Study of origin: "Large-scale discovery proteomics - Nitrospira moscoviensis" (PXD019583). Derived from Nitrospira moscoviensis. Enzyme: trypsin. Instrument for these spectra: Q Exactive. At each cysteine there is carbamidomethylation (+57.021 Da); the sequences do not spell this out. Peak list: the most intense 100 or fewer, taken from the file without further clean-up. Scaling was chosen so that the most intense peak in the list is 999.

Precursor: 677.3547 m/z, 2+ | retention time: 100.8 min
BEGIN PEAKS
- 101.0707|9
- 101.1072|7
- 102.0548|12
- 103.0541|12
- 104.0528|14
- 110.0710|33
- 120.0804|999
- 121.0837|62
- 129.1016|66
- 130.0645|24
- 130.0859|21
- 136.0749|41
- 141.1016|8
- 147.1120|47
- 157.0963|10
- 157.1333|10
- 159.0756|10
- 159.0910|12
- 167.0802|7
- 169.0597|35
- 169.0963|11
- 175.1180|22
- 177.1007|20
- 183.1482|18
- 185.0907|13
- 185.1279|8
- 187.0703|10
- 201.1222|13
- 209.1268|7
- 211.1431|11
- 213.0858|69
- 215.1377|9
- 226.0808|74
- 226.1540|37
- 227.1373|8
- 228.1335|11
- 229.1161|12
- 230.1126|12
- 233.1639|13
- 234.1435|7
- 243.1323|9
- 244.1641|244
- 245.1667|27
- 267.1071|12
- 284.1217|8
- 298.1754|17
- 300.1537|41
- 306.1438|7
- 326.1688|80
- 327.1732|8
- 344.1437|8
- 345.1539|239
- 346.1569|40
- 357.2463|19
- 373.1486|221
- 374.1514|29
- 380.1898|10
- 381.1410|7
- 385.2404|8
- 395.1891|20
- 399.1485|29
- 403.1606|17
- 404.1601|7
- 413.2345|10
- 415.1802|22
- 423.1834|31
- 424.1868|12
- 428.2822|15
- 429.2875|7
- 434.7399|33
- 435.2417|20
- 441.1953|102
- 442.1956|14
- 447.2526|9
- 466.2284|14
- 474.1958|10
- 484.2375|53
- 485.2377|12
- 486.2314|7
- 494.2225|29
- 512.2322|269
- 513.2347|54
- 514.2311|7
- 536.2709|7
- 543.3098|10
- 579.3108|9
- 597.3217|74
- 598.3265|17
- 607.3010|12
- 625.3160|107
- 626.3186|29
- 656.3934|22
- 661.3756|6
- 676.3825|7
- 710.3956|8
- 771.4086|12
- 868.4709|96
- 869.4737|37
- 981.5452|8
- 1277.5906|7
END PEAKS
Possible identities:
#1 AN[Ammonia-loss]GFLPDLDAIPK (confidence 0.70)
Precursor neutral mass: 1352.695 Da
Fragment matches: imm(K) (101.1072); imm(F) (120.0804); imm(F) M+1 (121.0837); y1-H2O (129.1016); y1-NH3 (130.0859); y1 (147.1120); internal AI-CO (157.1333); internal DA-CO (159.0756); b2 (169.0597); internal LP-CO (183.1482); internal PD-CO (185.0907); internal AI (185.1279); internal DA (187.0703); internal DL-CO (201.1222); internal LP (211.1431); internal PD (213.0858); b3 (226.0808); y2-H2O (226.1540); y2-NH3 (227.1373); internal DL (229.1161); y2 (244.1641); y2 M+1 (245.1667); internal LDA (300.1537); internal LPD (326.1688); internal LPD M+1 (327.1732); internal DLD (344.1437); a4 (345.1539); a4 M+1 (346.1569); y3 (357.2463); b4 (373.1486); b4 M+1 (374.1514); internal LDAI (413.2345); internal DLDA (415.1802); y4 (428.2822); y4 M+1 (429.2875); y8++ (434.7399); y8++ M+1 (435.2417); internal PDLD (441.1953); internal PDLD M+1 (442.1956); b5 (486.2314); internal PDLDA (512.2322); internal PDLDA M+1 (513.2347); y5 (543.3098); internal PDLDAI (625.3160); internal PDLDAI M+1 (626.3186); y6 (656.3934); y8 (868.4709); y8 M+1 (869.4737)